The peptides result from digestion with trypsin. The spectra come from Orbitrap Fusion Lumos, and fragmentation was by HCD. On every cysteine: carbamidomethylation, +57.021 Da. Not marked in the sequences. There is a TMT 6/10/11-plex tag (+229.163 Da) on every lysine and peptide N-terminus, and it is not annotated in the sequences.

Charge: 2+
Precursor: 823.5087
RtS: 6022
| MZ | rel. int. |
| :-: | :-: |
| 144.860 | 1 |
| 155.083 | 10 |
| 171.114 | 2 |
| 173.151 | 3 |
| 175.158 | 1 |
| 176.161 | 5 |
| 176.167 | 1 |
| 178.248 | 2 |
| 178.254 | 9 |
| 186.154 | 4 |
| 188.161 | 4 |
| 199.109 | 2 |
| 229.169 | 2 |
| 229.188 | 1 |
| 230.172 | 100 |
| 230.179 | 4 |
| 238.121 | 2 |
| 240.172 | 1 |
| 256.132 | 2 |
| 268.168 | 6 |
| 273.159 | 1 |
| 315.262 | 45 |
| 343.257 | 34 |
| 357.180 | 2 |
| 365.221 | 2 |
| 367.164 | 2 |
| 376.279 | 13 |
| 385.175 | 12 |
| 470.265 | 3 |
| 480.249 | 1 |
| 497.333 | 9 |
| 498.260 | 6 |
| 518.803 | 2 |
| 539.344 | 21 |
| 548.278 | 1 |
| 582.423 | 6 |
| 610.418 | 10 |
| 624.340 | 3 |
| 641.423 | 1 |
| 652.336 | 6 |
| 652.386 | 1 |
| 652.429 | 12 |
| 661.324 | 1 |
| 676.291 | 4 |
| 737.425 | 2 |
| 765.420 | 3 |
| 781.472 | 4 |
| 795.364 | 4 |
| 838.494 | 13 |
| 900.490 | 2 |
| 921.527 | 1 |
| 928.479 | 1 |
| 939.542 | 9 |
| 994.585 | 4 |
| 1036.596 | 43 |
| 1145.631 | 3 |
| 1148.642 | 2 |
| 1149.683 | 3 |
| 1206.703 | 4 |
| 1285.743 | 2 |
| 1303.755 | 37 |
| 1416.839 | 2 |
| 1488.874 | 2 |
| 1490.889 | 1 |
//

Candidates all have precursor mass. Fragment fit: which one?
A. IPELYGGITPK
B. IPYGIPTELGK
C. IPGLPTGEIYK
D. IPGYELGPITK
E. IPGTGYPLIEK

C: IPGLPTGEIYK. Matched b and y ions stand at 5 for A, 5 for B, 16 for C, 7 for D and 7 for E.

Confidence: firm, 99%
Peaks accounted for:
155.083: int(PG)
171.114: int(GL)
199.109: int(PT)
230.172: tag ion
238.121: int(PTG-18)
256.132: int(PTG)
268.168: int(PGL)
315.262: a1
343.257: b1
365.221: int(PGLP)
376.279: y1
385.175: int(PTGE)
497.333: b3
498.260: int(PTGEI)
518.803: y7^2
539.344: y2
582.423: a4
610.418: b4
652.386: y10^2
652.429: y3
661.324: int(PTGEIY)
781.472: y4
838.494: y5
921.527: y6-18
939.542: y6
994.585: b8
1036.596: y7
1149.683: y8
1206.703: y9
1285.743: y10-18
1303.755: y10